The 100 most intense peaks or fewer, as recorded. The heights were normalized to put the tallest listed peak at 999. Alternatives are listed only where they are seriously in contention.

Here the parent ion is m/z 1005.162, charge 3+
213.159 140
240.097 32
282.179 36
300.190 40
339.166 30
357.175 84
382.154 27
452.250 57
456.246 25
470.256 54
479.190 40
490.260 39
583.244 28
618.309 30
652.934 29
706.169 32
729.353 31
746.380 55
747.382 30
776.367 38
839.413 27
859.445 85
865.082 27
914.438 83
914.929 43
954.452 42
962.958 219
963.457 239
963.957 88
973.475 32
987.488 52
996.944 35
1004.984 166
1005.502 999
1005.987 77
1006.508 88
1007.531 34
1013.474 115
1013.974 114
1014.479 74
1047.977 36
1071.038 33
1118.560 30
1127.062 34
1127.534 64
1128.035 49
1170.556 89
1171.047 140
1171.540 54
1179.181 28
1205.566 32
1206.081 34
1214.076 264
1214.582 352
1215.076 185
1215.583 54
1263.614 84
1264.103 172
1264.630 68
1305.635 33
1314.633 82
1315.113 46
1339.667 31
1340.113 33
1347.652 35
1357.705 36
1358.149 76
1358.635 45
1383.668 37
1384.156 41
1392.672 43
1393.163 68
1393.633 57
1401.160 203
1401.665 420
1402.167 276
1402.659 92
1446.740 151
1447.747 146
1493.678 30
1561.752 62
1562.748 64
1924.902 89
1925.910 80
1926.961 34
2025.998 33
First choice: LVSSTVSSNITPHEDPSQQFLQQSLDR
Reliability: almost certain
PTMs: none | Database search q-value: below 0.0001
Matched peaks: 490.260 [y4], 618.309 [y5], 746.380 [y6], 859.445 [y7], 1446.740 [y12], 1561.752 [y13], 914.438 [y15 2+], 1924.902 [y16], 962.958 [y16 2+], 2025.998 [y17], 1013.474 [y17 2+], 1127.062 [y19 2+], 1170.556 [y20 2+], 1214.076 [y21 2+], 1263.614 [y22 2+], 1401.160 [y25 2+], 213.159 [b2], 300.190 [b3], 729.353 [y6-NH3], 954.452 [y16-NH3 2+], 1205.566 [y21-NH3 2+], 1305.635 [y23-NH3 2+], 1392.672 [y25-NH3 2+], 282.179 [b3-H2O], 470.256 [b5-H2O], 479.190 [PHED internal], 747.382 [y6 isotope], 963.457 [y16 2+ isotope], 963.957 [y16 2+ 2nd isotope], 1013.974 [y17 2+ isotope], 1014.479 [y17 2+ 2nd isotope], 1214.582 [y21 2+ isotope], 1215.076 [y21 2+ 2nd isotope], 1215.583 [y21 2+ 3rd isotope], 1393.163 [y25-NH3 2+ isotope], 1401.665 [y25 2+ isotope], 1402.167 [y25 2+ 2nd isotope], 1402.659 [y25 2+ 3rd isotope], 1447.747 [y12 isotope], 1562.748 [y13 isotope], 1925.910 [y16 isotope]

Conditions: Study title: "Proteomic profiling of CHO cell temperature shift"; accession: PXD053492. Species sampled: Cricetulus griseus. Experimental condition: strain: CHO-K1 (monoclonal antibody producing); material: cells; medium: SFM-II; treatment: 37 °C (no shift). The sample was digested using trypsin. The peptide ions were fragmented by HCD; the mass spectrometer was Orbitrap Eclipse.